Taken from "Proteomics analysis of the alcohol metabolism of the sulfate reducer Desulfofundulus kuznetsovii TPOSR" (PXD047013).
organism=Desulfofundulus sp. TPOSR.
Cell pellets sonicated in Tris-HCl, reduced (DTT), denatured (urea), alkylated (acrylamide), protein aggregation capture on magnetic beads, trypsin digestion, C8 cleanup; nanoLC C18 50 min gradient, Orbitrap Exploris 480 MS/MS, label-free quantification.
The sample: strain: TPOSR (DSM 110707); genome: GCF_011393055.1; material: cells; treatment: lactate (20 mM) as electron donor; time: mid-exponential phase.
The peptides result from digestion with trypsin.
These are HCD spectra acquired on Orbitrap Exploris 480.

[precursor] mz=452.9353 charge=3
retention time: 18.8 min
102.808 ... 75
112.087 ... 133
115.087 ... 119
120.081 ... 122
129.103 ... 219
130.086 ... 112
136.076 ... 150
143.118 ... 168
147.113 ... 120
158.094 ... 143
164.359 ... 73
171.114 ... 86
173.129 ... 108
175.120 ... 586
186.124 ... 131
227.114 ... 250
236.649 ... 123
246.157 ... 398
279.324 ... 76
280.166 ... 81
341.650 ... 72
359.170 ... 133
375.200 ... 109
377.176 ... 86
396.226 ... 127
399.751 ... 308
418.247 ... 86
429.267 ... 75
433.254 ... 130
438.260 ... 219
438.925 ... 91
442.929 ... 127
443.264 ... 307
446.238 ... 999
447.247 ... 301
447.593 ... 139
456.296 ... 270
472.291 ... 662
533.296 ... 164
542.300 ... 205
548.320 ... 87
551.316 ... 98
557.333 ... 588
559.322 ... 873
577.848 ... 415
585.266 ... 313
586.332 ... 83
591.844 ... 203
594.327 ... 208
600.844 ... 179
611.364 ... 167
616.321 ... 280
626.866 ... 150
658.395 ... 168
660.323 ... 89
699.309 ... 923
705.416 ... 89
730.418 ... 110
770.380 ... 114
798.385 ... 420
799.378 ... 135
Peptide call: SRW(ox)LGIRPTVR, high, 90%
Modifications: oxidation on W3
Elemental formula: C60H101N21O15
Calculated monoisotopic mass: 1355.7786 Da
Error: +4.0 ppm
Intensity explained: 33%
Bond coverage: 6 of 10
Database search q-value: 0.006
Precursor neutral mass: 1355.784 Da
Residues the ladder does not order: S1-R2, I6-R7, P8-V10
Fragment annotation:
112.087,imm(R-NH3)
158.094,y1-NH3
175.120,y1
227.114,b2-NH3
236.649,y4(2+)
399.751,y7(2+)
443.264,b7(2+)
456.296,y8(2+)
472.291,y4
533.296,b9-H2O(2+)
548.320,y9-H2O(2+)
557.333,y9(2+)
591.844,b10(2+)
611.364,y5-NH3
616.321,b5
626.866,y10-NH3(2+)